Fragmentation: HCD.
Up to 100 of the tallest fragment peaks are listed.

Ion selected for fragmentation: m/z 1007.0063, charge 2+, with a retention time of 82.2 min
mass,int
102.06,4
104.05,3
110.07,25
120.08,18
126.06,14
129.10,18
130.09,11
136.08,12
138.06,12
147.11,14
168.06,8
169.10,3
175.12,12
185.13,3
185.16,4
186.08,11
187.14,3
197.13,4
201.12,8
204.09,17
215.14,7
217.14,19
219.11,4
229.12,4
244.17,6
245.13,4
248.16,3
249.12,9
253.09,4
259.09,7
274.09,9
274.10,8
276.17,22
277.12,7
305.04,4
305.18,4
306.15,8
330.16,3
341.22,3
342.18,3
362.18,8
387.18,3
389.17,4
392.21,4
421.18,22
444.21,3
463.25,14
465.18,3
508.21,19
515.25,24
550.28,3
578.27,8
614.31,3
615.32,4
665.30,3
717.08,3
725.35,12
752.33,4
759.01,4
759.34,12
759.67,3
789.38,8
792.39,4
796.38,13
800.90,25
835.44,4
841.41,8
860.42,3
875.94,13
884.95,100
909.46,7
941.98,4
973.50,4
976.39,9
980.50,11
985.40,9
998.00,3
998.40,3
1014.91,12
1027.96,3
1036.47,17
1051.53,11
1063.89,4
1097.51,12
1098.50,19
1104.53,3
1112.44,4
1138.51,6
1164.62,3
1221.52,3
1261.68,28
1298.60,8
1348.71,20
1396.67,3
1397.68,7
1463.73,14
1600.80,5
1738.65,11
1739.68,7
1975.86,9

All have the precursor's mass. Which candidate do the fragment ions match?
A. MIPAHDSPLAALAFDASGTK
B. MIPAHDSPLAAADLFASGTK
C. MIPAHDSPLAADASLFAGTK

Option A. Match counts for b and y ions: 23 for A, 20 for B and 18 for C.

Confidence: 99%
Assigned peaks:
  104.05 imm(M)
  110.07 imm(H)
  120.08 imm(F)
  129.10 y1-H2O
  130.09 y1-NH3
  147.11 y1
  169.10 internal-PA
  185.13 internal-LA
  217.14 a2
  219.11 internal-AF
  245.13 b2
  248.16 y2
  253.09 internal-HD
  274.10 internal-DAS
  305.18 y3
  306.15 internal-PAH
  342.18 b3
  392.21 y4
  421.18 internal-PAHD
  463.25 y5
  508.21 internal-PAHDS
  550.28 b5
  578.27 y6
  665.30 b6
  725.35 y7
  752.33 b7
  792.39 y16-NH3^2+
  796.38 y8
  800.90 y16^2+
  875.94 y18-H2O^2+
  884.95 y18^2+
  909.46 y9
  980.50 y10
  998.00 precursor-H2O^2+
  1051.53 y11
  1164.62 y12
  1261.68 y13
  1348.71 y14
  1463.73 y15
  1600.80 y16